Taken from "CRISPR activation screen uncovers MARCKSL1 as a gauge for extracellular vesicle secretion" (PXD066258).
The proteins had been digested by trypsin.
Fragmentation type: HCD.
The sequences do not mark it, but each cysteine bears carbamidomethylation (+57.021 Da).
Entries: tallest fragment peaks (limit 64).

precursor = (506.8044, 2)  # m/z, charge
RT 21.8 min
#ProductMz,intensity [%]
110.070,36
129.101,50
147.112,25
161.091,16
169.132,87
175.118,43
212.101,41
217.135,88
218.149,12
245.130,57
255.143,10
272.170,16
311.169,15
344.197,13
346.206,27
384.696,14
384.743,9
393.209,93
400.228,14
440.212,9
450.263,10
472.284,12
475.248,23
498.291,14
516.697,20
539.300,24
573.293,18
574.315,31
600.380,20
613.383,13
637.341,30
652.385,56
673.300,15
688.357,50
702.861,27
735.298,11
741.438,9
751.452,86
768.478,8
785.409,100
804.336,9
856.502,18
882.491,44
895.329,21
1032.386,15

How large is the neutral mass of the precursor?
That works out to 1011.594 Da: (m/z − 1.00728) × 2.

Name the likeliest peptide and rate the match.
1) LMVLRQPR [99%]

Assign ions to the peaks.
y1 175.118
a2 217.135
b2 245.130
y2-NH3 255.143
y2 272.170
b3 344.197
y6 2+ 384.743
y3 400.228
y7 2+ 450.263
precursor-NH3 2+ 498.291
y4-NH3 539.300
b5 613.383
y5-NH3 652.385
b6 741.438
y6-NH3 751.452
y6 768.478
y7-NH3 882.491

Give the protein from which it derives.
Cold shock domain-containing protein E1 (CSDE1, O75534), residues 770 to 777.

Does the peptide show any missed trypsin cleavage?
Yes, 1; the enzyme did not cut after R5.